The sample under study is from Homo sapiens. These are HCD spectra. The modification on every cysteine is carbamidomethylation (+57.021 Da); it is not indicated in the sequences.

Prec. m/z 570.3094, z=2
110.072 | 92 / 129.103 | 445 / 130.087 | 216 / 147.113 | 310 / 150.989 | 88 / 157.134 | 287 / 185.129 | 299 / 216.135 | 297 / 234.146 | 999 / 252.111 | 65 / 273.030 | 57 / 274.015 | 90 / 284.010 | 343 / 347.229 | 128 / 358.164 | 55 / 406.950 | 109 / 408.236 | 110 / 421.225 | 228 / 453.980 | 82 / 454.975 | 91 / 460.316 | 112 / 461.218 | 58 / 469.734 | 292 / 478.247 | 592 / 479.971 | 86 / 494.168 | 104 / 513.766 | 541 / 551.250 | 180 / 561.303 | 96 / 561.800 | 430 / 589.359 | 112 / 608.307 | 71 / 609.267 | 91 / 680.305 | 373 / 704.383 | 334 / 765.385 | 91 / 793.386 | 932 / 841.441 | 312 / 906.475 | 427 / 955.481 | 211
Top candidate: LANHDELISK
Confidence: 99%
Elemental formula: C49H82N14O17 | Calculated monoisotopic mass: 1138.5982 Da | Share of listed intensity explained: 83% | Bonds covered: 9 of 9 | Observed mass: 1138.604 Da | Stretches of unproven order: none
Assignments: 234.146 (y2) | 793.386 (b7) | 478.247 (y8^2+) | 513.766 (y9^2+) | 129.103 (y1-H2O) | 561.800 (p-NH3^2+) | 906.475 (b8) | 680.305 (b6) | 704.383 (y6) | 841.441 (y7) | 147.113 (y1) | 185.129 (b2) | 216.135 (y2-H2O) | 469.734 (y8-NH3^2+) | 157.134 (a2) | 421.225 (y7^2+) | 130.087 (y1-NH3) | 955.481 (y8) | 347.229 (y3) | 460.316 (y4) | 589.359 (y5) | 561.303 (p-H2O^2+) | 110.072 (Imm-H) | 252.111 (internal NH) | 358.164 (internal DEL)